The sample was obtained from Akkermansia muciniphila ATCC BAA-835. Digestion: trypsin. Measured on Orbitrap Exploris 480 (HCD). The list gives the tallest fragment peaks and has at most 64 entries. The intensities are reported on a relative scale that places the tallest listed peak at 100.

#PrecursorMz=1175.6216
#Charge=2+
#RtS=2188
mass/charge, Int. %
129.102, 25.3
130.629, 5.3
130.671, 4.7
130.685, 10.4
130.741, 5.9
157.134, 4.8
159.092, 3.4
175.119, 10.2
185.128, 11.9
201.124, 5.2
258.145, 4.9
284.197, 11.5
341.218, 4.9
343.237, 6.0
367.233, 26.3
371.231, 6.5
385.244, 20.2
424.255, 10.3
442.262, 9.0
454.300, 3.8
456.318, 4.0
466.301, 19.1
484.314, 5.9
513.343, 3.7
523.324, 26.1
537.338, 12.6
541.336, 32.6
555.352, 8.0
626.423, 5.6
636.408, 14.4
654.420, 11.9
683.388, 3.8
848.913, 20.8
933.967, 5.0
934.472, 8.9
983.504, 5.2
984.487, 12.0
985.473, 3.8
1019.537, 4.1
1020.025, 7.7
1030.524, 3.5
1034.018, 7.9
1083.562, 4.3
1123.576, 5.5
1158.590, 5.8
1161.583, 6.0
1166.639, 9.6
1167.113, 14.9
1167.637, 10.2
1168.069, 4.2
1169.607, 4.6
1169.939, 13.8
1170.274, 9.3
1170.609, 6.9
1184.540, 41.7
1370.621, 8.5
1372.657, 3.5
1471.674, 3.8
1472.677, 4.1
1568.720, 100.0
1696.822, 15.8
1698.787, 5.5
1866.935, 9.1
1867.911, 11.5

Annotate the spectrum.
a2 = 157.13 | imm. W = 159.09 | y1 = 175.12 | b2 = 185.13 | VT internal = 201.12 | TVG internal = 258.15 | b3 = 284.20 | b4-H2O = 367.23 | TVGI internal = 371.23 | b4 = 385.24 | a5 = 456.32 | b5-H2O = 466.30 | b5 = 484.31 | a6 = 513.34 | b6-H2O = 523.32 | b6 = 541.34 | a7 = 626.42 | b7-H2O = 636.41 | b7 = 654.42 | y14++ = 848.91 | y16++ = 933.97 | y16++ isotope = 934.47 | y17++ = 983.50 | y8 = 984.49 | y18++ = 1034.02 | y19++ = 1083.56 | prec-NH3++ = 1167.11 | y10 = 1184.54 | y11 = 1370.62 | y12 = 1471.67 | y12 isotope = 1472.68 | y13 = 1568.72 | y14 = 1696.82 | y16 = 1866.94

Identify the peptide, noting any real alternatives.
ALVTVGIKPTWPCPSYGYIER, probability 99%